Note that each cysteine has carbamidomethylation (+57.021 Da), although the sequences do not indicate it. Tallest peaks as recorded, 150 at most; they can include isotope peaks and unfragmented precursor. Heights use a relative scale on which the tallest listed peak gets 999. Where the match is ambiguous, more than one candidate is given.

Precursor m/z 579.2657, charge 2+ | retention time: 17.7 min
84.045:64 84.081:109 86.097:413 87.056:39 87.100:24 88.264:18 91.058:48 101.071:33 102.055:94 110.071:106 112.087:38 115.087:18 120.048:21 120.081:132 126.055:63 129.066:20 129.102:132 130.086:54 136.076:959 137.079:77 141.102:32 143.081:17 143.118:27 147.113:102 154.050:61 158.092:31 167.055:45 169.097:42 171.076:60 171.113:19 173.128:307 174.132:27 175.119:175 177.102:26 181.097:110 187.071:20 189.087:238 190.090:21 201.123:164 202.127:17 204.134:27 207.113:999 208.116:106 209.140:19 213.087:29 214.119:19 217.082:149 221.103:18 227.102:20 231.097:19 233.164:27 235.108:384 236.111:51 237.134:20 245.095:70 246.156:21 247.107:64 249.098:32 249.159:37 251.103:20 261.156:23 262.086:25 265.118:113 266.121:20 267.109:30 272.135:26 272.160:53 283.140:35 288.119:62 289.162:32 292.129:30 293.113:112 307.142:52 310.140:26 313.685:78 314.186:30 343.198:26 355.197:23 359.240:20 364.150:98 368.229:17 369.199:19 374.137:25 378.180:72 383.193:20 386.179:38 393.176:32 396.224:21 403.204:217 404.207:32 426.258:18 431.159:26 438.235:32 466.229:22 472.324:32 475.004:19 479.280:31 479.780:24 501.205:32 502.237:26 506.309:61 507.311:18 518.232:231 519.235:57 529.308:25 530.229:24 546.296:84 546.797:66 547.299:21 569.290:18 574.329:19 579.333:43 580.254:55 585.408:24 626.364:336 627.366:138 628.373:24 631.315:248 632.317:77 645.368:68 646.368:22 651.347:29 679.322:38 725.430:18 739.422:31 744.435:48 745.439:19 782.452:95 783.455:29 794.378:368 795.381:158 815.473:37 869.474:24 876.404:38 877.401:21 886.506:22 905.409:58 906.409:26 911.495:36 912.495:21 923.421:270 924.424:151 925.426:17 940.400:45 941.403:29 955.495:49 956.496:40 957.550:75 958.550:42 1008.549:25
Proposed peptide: AYEYIDNNR
Chance of being right: 99%
Elemental formula: C50H72N14O18 | Calculated mass: 1156.5149 Da | Matched intensity: 52% | Bonds covered: 7 of 8 | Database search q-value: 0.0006
Fragment annotation:
84.05 → immonium E-H2O
86.10 → immonium L/I
87.06 → immonium N
87.10 → immonium L/I isotope
102.06 → immonium E
112.09 → immonium R-NH3
136.08 → immonium Y
137.08 → immonium Y isotope
158.09 → y1-NH3
175.12 → y1
207.11 → a2
208.12 → a2 isotope
235.11 → b2
236.11 → b2 isotope
251.10 → y4-NH3 2+
265.12 → internal YE-CO
266.12 → internal YE-CO isotope
272.14 → y2-NH3
289.16 → y2
293.11 → internal YE
364.15 → b3
386.18 → y3-NH3
403.20 → y3
404.21 → y3 isotope
501.21 → y4-NH3
518.23 → y4
519.24 → y4 isotope
631.32 → y5
632.32 → y5 isotope
794.38 → y6
795.38 → y6 isotope
905.41 → y7-H2O
906.41 → y7-H2O isotope
923.42 → y7
924.42 → y7 isotope
925.43 → y7 2nd isotope
Looks chimeric with: TVAAAVAEAARK, 2+, precursor 579.34. Ions: y1 147.11, b2 201.12, b3 272.16, b4 343.20, y5 574.33, y6 645.37, y7 744.44, y8 815.47, y9 886.51, y10 957.55

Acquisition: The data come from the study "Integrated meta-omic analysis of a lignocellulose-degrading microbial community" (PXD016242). Recorded for this sample: organism: SEM1b microbial consortium (Ruminiclostridium thermocellum, Coprothermobacter proteolyticus, Methanothermobacter thermautotrophicus and others); material: cells from culture; medium: spruce cellulose medium; time: 23 h. Digestion was done with trypsin. Acquired on Q Exactive with HCD.